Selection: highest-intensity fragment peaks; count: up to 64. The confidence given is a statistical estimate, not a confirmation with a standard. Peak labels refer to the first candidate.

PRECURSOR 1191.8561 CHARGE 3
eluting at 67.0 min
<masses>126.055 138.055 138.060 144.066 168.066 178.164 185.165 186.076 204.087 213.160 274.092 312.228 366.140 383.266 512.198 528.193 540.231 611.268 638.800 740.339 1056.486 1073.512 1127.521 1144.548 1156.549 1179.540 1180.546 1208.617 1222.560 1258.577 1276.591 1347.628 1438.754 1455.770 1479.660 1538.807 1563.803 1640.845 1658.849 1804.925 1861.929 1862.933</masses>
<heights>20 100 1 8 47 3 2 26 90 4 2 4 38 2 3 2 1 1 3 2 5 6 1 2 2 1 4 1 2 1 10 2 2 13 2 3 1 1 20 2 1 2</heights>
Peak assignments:
m/z 1073.512: y10
m/z 1144.548: y11 +A
m/z 213.160: b2 +VL
m/z 312.228: b3 +V
m/z 383.266: b4 +A
m/z 1208.617: b12
m/z 1056.486: y10-NH3
m/z 1127.521: y11-NH3
m/z 185.165: a2
m/z 138.055: oxonium HexNAc fragment
m/z 144.066: oxonium HexNAc fragment
m/z 168.066: oxonium HexNAc-2H2O
m/z 186.076: oxonium HexNAc-H2O
m/z 204.087: oxonium HexNAc
m/z 366.140: oxonium HexHexNAc
m/z 512.198: oxonium HexHexNAcFuc
m/z 528.193: oxonium Hex2HexNAc
m/z 1455.770: Y0
m/z 1658.849: Y1
m/z 1861.929: Y2
m/z 540.231: int PPSEE
m/z 611.268: int PPSEEA
m/z 1862.933: Y2 iso1
Proposed sequence: VLVAPPSEEANTTK carrying about 2118 Da of N-glycan of unsettled composition
ID confidence: 90%
Other candidates: none found

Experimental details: Sample conditions: organism: Mus musculus; material: brain; treatment: untreated; extract: C18 desalting, MAX then HILIC glycopeptide enrichment. Protease for the digest: trypsin. The fragmentation method was HCD, and the measurements were made on Orbitrap Fusion Lumos.